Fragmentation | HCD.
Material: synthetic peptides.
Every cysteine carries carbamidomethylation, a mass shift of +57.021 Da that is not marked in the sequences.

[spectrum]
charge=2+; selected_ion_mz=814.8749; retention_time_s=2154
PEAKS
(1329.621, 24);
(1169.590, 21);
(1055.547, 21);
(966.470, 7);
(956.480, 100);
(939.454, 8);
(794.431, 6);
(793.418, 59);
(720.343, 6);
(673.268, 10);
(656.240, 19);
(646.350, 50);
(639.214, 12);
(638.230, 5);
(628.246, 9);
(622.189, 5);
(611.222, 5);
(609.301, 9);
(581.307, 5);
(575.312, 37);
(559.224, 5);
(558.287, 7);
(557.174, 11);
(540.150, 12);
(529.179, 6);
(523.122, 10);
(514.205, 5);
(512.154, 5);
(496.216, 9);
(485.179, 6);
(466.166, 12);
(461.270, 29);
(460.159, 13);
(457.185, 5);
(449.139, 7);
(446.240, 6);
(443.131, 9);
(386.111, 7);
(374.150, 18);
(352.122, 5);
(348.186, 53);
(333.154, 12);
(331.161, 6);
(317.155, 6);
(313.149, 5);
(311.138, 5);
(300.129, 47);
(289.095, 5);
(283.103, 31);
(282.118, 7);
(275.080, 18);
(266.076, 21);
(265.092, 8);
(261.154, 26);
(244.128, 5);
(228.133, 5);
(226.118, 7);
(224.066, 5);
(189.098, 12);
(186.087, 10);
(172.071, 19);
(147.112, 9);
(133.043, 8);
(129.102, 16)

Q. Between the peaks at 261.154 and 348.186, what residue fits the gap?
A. Delta = 87.032; match: serine (S) (residue mass 87.032).

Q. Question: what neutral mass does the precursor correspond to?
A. 1627.735 Da, the result of (m/z minus 1.00728) times 2.

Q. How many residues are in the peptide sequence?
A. 14 residues long.

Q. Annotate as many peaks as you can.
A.
* 147.112 = y1
* 261.154 = y2
* 348.186 = y3
* 461.270 = y4
* 575.312 = y5
* 646.350 = y6
* 793.418 = y7
* 956.480 = y8
* 1055.547 = y9
* 1169.590 = y10
* 1329.621 = y11
* 172.071 = b2
* 300.129 = b3
* 460.159 = b4
* 673.268 = b6
* 129.102 = y1-H2O
* 244.128 = y2-NH3
* 331.161 = y3-NH3
* 558.287 = y5-NH3
* 939.454 = y8-NH3
* 720.343 = y12-H2O^2
* 282.118 = b3-H2O
* 283.103 = b3-NH3
* 443.131 = b4-NH3
* 557.174 = b5-NH3
* 656.240 = b6-NH3
* 186.087 = int. GQ
* 228.133 = int. NL
* 275.080 = int. CN
* 289.095 = int. QC
* 311.138 = int. YF
* 333.154 = int. FAN
* 374.150 = int. CNV
* 446.240 = int. FANL
* 496.216 = int. YFAN
* 133.043 = imm(C(cam))

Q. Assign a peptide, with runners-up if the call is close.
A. NGQCNVYFANLSNK
Confidence: 99%
Competing matches: -

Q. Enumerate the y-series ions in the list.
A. y1, y2, y3, y4, y5, y6, y7, y8, y9, y10 and y11.

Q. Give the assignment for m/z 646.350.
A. For m/z 646.350, the assignment is y6: the last 6 residues (ANLSNK), charge 1+.